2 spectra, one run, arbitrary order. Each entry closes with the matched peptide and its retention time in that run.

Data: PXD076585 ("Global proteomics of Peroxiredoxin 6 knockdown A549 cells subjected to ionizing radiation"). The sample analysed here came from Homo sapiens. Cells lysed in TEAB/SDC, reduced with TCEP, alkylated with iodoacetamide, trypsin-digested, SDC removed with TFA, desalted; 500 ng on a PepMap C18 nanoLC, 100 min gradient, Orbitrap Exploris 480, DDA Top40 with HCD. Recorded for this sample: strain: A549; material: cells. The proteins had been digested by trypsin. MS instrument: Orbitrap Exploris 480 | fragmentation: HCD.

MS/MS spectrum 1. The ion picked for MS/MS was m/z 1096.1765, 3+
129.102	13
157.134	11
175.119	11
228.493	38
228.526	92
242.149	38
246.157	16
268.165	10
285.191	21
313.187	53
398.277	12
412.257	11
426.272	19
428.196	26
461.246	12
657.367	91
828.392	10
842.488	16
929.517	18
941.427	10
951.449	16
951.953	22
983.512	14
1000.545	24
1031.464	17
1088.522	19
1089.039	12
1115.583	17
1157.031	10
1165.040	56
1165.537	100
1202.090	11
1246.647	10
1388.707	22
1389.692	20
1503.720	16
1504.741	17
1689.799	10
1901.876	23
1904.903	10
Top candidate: ALGALVDSC(cam)APGLC(cam)PDWDSWDASK(cam)PVTNAR (probable)
Labelled peaks:
129.102	13	n/a
157.134	11	a2
175.119	11	y1
228.493	38	n/a
228.526	92	n/a
242.149	38	b3
246.157	16	y2
268.165	10	internal-PGL
285.191	21	a4
313.187	53	b4
398.277	12	a5
412.257	11	n/a
426.272	19	b5
428.196	26	internal-PGLC(cam)
461.246	12	y4
657.367	91	y6
828.392	10	n/a
842.488	16	y7
929.517	18	y8
941.427	10	n/a
951.449	16	y16++
951.953	22	y16++ isotope
983.512	14	n/a
1000.545	24	y9
1031.464	17	y17++
1088.522	19	n/a
1089.039	12	n/a
1115.583	17	y10
1157.031	10	n/a
1165.040	56	y20++
1165.537	100	y20++ isotope
1202.090	11	n/a
1246.647	10	n/a
1388.707	22	y12
1389.692	20	n/a
1503.720	16	y13
1504.741	17	n/a
1689.799	10	y14
1901.876	23	y16
1904.903	10	n/a
Eluted at 77.6 min

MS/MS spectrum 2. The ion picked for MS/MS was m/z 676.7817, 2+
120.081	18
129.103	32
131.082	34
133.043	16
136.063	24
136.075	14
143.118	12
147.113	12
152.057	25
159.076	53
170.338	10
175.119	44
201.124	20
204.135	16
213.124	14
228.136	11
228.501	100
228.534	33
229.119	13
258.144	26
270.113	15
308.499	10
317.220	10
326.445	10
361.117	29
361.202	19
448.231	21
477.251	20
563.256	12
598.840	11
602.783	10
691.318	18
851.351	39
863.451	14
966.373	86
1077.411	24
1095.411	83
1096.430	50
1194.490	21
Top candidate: SAVEN(deam)C(cam)QDSWR (secure)
Labelled peaks:
120.081	18	n/a
129.103	32	n/a
131.082	34	a2
133.043	16	C(cam) immonium
136.063	24	n/a
136.075	14	n/a
143.118	12	n/a
147.113	12	n/a
152.057	25	n/a
159.076	53	b2
170.338	10	n/a
175.119	44	y1
201.124	20	internal-VE-CO
204.135	16	n/a
213.124	14	n/a
228.136	11	n/a
228.501	100	n/a
228.534	33	n/a
229.119	13	internal-VE
258.144	26	b3
270.113	15	n/a
308.499	10	n/a
317.220	10	n/a
326.445	10	n/a
361.117	29	n/a
361.202	19	y2
448.231	21	y3
477.251	20	n/a
563.256	12	y4
598.840	11	n/a
602.783	10	n/a
691.318	18	y5
851.351	39	y6
863.451	14	n/a
966.373	86	y7
1077.411	24	y8-H2O
1095.411	83	y8
1096.430	50	n/a
1194.490	21	y9
Eluted at 26.7 min